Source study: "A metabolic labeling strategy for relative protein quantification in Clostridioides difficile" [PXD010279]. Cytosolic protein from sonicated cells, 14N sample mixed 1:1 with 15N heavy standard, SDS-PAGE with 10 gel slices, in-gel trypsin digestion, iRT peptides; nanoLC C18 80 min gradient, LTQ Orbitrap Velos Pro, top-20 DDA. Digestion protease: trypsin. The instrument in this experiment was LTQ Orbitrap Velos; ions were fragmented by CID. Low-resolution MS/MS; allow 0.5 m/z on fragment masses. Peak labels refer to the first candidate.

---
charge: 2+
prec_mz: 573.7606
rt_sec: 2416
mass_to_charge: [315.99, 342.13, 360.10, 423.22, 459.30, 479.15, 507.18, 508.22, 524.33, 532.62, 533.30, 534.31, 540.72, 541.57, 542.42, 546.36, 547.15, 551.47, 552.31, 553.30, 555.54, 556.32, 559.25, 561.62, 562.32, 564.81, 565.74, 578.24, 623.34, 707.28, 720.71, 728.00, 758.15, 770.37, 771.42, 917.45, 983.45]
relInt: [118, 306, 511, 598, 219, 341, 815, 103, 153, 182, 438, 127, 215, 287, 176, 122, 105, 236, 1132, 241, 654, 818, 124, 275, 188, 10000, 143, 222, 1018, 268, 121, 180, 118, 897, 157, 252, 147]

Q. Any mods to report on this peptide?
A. Yes. Modification(s): oxidation on M3.

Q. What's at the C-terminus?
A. The residue is lysine (K).

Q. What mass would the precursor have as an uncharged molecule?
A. A neutral mass of 1145.507 Da follows from (m/z − 1.00728) × 2.

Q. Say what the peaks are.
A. precursor-H2O++ at 564.81, y4+ at 552.31, y5+ at 623.34, y6+ at 770.37, b4-NH3+ at 507.18, y3+ at 423.22, b3-NH3+ at 360.10, b6-NH3+ at 707.28, y7+ at 917.45, y4+ isotope at 553.30, b5-NH3+ at 578.24, y7++ at 459.30, y6+ isotope at 771.42, b4-NH3+ isotope at 508.22

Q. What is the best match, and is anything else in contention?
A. QTM[Oxidation]FAEFEK
Match probability: 99%

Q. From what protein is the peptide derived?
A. Oligopeptidase F (CD630_32690, Q180B4), residues 456 to 464.

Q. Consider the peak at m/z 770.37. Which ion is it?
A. The signal at m/z 770.37 is annotated y6+: the last 6 residues (FAEFEK), charge 1+.